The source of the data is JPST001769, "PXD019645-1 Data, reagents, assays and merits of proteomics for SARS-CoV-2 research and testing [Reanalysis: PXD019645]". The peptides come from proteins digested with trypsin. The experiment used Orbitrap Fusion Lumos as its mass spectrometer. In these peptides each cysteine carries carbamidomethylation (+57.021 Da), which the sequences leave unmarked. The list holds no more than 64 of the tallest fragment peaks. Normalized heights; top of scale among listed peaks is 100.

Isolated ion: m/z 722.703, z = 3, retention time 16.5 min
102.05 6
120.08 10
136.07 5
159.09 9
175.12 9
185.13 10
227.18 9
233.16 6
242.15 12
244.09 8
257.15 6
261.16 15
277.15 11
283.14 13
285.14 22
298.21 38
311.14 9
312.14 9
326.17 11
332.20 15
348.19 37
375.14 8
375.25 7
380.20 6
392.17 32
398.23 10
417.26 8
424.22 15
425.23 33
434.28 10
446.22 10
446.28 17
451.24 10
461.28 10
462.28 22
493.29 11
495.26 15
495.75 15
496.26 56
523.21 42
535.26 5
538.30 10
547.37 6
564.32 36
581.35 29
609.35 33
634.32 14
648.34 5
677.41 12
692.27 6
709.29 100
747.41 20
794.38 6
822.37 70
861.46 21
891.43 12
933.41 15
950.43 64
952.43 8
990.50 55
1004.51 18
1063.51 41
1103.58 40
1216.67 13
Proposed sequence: VPHATGALNELLQLWMGCR
Probability correct: 99%
Modified residues: only the fixed ones; Formula: C95H152N28O26S2; Monoisotopic mass: 2165.0874 Da; Matched intensity: 50%; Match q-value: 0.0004; Neutral mass: 2165.087 Da; Order taken from the database: V1-A7, G17-C18
Assigned peaks: imm. E 102.05, imm. W 159.09, y(1) 175.12, internal AL 185.13, internal LL 227.18, internal LQ 242.15, internal NE 244.09, y(3)-17 375.14, y(3) 392.17, b(10)^2+ 495.75, y(4) 523.21, internal PHATGA 535.26, b(7) 634.32, y(5)-17 692.27, y(5) 709.29, b(8) 747.41, y(6) 822.37, b(9) 861.46, y(7)-17 933.41, y(7) 950.43, b(10) 990.50, y(8) 1063.51, b(11) 1103.58, b(12) 1216.67